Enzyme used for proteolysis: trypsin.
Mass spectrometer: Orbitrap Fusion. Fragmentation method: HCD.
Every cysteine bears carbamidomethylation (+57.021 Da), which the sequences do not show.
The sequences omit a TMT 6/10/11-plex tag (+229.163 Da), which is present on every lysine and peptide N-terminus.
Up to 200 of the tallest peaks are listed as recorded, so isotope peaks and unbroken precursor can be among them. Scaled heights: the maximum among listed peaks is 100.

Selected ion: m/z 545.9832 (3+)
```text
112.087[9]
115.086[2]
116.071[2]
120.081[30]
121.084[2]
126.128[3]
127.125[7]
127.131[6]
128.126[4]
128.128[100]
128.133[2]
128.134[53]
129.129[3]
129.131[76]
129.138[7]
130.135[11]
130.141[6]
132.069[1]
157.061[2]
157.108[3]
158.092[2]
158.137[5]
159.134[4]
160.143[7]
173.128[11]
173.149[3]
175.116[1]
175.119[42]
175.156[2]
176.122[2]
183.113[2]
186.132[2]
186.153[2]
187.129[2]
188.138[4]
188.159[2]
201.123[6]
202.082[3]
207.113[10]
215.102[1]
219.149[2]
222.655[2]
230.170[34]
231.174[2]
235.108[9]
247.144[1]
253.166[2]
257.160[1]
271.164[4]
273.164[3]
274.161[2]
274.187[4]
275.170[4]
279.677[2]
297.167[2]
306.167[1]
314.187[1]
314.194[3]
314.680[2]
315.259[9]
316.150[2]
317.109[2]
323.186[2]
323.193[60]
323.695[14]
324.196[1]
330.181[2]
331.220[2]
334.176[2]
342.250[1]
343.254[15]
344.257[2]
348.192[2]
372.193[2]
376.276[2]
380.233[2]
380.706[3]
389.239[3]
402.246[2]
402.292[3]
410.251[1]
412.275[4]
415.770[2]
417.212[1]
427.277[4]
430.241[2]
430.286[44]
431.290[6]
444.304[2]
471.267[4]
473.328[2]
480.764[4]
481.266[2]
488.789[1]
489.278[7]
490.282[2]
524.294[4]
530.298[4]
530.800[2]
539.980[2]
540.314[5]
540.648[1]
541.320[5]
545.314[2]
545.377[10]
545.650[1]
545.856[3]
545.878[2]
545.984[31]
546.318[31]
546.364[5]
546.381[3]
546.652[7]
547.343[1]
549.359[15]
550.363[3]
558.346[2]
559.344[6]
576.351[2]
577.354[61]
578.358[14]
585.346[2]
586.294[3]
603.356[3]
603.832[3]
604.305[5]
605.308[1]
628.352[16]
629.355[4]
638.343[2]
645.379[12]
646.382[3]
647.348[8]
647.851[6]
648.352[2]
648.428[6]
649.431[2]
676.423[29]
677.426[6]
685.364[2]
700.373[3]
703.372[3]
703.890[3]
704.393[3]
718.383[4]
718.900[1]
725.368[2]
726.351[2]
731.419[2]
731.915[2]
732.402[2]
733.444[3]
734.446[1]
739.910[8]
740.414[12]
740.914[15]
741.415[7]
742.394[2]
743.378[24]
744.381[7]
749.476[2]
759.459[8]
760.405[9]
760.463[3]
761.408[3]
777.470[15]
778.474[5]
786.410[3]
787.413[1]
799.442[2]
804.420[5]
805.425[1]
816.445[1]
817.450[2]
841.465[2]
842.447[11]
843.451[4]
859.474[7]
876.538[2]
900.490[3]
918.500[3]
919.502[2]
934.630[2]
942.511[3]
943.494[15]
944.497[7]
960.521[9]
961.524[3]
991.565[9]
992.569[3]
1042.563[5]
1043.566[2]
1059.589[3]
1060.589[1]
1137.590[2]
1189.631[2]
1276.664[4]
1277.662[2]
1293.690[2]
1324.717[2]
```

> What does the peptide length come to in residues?
12 residues.

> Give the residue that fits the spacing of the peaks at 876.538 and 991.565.
The spacing comes out at 115.027. That corresponds to aspartate (D), residue mass 115.027.

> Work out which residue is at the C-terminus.
R (arginine).

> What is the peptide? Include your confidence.
1. LSFVTVDSNLRR: 0.99

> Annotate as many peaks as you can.
128.128 tag reporter, 129.131 tag reporter, 577.354 b3, 323.193 y5++, 128.134 tag reporter, 430.286 b2, 175.119 y1, 230.170 tag ion, 545.984 p+++, 546.318 p+++ isotope, 120.081 imm. F, 676.423 b4, 743.378 y6-NH3, 628.352 y5-NH3, 777.470 b5, 943.494 y8-NH3, 549.359 a3, 343.254 b1, 578.358 b3 isotope, 323.695 y5++ isotope, 645.379 y5, 130.135 tag reporter, 173.128 VT-CO internal, 842.447 y7-NH3, 207.113 SF-CO internal, 760.405 y6, 235.108 SF internal, 315.259 a1, 991.565 b7, 960.521 y8, 112.087 imm. R-NH3, 647.348 y11++, 759.459 b5-H2O, 744.381 y6-NH3 isotope, 129.138 tag reporter, 127.125 tag reporter, 546.652 p+++ 2nd isotope, 859.474 y7, 944.497 y8-NH3 isotope, 648.428 a4, 127.131 tag reporter, 647.851 y11++ isotope, 130.141 tag reporter, 677.426 b4 isotope, 201.123 VT internal, 559.344 b3-H2O, 431.290 b2 isotope, 541.320 y4-NH3, 1042.563 y9-NH3, 778.474 b5 isotope, 530.298 y9++, 480.764 y8++, 412.275 b2-H2O, 843.451 y7-NH3 isotope, 427.277 y3-NH3, 1276.664 y11-NH3, 471.267 SNLR internal, 629.355 y5-NH3 isotope, 271.164 y4-NH3++, 128.126 tag reporter, 1059.589 y9, 202.082 SN internal, 550.363 a3 isotope, 646.382 y5 isotope, 961.524 y8 isotope, 126.128 tag reporter, 314.194 y2-NH3, 992.569 b7 isotope, 760.463 b5-H2O isotope, 402.292 a2, 942.511 y8-H2O, 761.408 y6 isotope, 380.706 y6++, 157.108 y1-H2O, 129.129 tag reporter, 603.832 y10++, 219.149 FV-CO internal, 231.174 tag ion isotope, 430.241 y7++, 183.113 VT-H2O internal, 316.150 TVD internal, 481.266 y8++ isotope, 372.193 y6-NH3++, 158.092 y1-NH3, 731.419 b11++, 128.133 tag reporter, 731.915 b11++ isotope, 330.181 FVT-H2O internal, 331.220 y2, 344.257 b1 isotope, 558.346 y4, 222.655 y3++, 749.476 a5, 648.352 y11++ 2nd isotope, 539.980 p-H2O+++, 638.343 y11-H2O++, 334.176 SFV internal, 1293.690 y11, 1043.566 y9-NH3 isotope, 348.192 FVT internal, 649.431 a4 isotope, 444.304 y3, 176.122 y1 isotope, 317.109 DSN internal, 530.800 y9++ isotope, 1277.662 y11-NH3 isotope, 279.677 y4++, 121.084 imm. F isotope, 876.538 b6, 1189.631 y10-NH3, 742.394 y6-H2O, 314.680 y5-NH3++, 841.465 y7-H2O, 215.102 VD internal, 324.196 y5++ 2nd isotope, 247.144 FV internal, 1060.589 y9 isotope, 314.187 y5-H2O++

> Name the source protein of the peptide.
Alpha-2-macroglobulin (A2M, Q7SIH1, Bos taurus), residues 350 to 361.

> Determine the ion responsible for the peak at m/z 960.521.
m/z 960.521 represents y8, namely the last 8 residues (TVDSNLRR), charge 1+.